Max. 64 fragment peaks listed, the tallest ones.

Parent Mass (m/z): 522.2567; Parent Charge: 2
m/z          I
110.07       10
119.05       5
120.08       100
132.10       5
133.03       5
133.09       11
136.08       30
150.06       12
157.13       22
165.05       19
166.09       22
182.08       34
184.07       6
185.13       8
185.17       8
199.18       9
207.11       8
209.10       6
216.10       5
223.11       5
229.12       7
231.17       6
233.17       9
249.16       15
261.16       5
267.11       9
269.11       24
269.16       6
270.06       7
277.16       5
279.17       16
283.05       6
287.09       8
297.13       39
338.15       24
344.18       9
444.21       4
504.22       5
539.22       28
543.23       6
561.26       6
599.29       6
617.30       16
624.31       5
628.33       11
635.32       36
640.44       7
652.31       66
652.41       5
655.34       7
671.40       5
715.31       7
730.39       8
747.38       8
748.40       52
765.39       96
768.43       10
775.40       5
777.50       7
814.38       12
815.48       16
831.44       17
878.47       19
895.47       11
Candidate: ALLDSQFSY
Match probability: 0.98
Modified residues: none
Chemical formula: C48H70N10O16
Monoisotopic mass: 1042.4971 Da
Share of listed intensity explained: 24%
Cleavages seen: 4 of 8
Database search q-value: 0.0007
From protein: Eukaryotic translation initiation factor 3 subunit H (EIF3H, O15372)
Location: 132-140
Peaks accounted for: 120.08 (immonium F), 182.08 (y1), 136.08 (immonium Y), 269.11 (y2), 157.13 (a2), 628.33 (b6), 185.13 (b2), 775.40 (b7), 444.21 (int LDSQ)

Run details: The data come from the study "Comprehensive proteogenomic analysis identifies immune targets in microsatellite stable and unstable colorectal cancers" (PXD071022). The specimen is from Homo sapiens. The sample: material: primary tumor tissue (colon); clinical group: colorectal adenocarcinoma; extract: HLA class I peptides (W6/32 immunoprecipitation). The peptides under study were measured in the absence of a protease digestion step. The instrument was Orbitrap Ascend.